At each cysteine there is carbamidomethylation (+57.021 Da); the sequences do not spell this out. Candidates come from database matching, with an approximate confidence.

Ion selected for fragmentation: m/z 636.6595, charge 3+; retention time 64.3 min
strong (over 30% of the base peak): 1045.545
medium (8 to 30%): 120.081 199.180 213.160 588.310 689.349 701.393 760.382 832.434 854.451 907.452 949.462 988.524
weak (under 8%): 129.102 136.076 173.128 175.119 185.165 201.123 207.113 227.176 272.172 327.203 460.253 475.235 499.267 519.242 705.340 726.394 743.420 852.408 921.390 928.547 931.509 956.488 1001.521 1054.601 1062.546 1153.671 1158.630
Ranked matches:
#1 VVHYINQFFAGIGGEEK (confidence 90%)
Modified residues: none
Error: -0.6 ppm
Explained intensity: 25%
Backbone bonds with an ion: 7 of 16
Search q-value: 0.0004
Fragment assignments:
120.08  Imm-F
760.38  y8
854.45  b7
689.35  y7
907.45  y9
519.24  y5
1001.52  b8
726.39  b6
136.08  Imm-Y
129.10  y1-H2O
499.27  b4

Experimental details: Digestion: trypsin. Mass spectrometer: Orbitrap Exploris 480.